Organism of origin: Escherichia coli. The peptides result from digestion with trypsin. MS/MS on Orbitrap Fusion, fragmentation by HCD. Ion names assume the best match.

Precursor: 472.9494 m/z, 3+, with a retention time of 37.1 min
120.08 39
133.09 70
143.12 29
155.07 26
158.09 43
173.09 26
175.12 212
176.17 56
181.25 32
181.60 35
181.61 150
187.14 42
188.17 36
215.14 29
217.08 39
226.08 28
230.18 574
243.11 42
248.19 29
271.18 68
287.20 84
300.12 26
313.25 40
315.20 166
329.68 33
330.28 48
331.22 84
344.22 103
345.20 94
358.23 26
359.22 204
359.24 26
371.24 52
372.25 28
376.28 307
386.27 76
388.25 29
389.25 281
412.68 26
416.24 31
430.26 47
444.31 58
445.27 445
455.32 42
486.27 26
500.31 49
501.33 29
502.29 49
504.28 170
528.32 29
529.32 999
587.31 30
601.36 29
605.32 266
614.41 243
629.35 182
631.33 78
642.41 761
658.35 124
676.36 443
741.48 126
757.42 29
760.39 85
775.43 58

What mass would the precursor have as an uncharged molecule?
1415.826 Da. Working: subtract the proton mass 1.00728 from the m/z, then multiply by 3.

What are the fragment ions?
{"y1-17": 158.09, "int. AT": 173.09, "y1": 175.12, "int. TL-28": 187.14, "int. TL": 215.14, "int. TD": 217.08, "y2-17": 271.18, "y6-18^2": 329.68, "y3-18": 371.24, "y3": 389.25, "y4-18": 486.27, "y4": 504.28, "y5-18": 587.31, "y5": 605.32, "b4": 642.41, "y6-18": 658.35, "y6": 676.36, "b5": 741.48, "y7-18": 757.42, "y7": 775.43}

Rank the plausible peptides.
(tmt)-ELGLVATDTLR
Certainty: 99%

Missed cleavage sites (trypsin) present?
It has none.